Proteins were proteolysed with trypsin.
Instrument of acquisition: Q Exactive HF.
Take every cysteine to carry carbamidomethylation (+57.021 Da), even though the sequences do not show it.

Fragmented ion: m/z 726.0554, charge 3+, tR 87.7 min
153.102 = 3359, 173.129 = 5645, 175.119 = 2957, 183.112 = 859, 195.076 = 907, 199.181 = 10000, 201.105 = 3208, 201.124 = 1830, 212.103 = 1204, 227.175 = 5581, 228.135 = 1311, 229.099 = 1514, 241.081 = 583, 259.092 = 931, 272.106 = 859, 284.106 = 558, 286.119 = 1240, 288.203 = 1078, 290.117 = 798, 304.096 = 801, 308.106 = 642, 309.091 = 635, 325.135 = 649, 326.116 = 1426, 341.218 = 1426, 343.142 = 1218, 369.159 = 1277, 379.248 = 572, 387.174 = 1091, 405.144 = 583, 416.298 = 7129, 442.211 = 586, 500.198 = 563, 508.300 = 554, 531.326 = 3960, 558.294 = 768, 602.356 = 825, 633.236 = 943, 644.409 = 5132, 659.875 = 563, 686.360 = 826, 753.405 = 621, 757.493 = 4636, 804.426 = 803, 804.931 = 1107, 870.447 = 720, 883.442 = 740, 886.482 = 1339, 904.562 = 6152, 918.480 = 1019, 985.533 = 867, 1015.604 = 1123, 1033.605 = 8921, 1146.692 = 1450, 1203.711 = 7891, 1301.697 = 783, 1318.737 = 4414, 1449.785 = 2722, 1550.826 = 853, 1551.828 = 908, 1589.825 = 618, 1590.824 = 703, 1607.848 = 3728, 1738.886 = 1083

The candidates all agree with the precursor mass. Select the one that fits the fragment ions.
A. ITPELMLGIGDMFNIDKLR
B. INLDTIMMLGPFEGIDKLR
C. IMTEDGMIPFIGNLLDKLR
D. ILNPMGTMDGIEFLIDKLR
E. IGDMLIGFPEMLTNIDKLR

D

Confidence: high, 99%
Assignments:
- 175.119: y1
- 288.203: y2
- 416.298: y3
- 531.326: y4
- 644.409: y5
- 757.493: y6
- 379.248: y6++
- 904.562: y7
- 1033.605: y8
- 1146.692: y9
- 1203.711: y10
- 602.356: y10++
- 1318.737: y11
- 659.875: y11++
- 1449.785: y12
- 1550.826: y13
- 1607.848: y14
- 804.426: y14++
- 1738.886: y15
- 918.480: y16++
- 227.175: b2
- 341.218: b3
- 508.300: y8-H2O++
- 1589.825: y14-H2O
- 1590.824: y14-NH3
- 199.181: a2
- 201.105: internal PM-CO
- 212.103: internal NP
- 228.135: internal LN
- 229.099: internal PM
- 272.106: internal MGT-H2O
- 290.117: internal MGT
- 304.096: internal MDG
- 343.142: internal NPM
- 405.144: internal GTMD
- 633.236: internal PMGTMD
- 804.931: y14++ iso1
- 1551.828: y13 iso1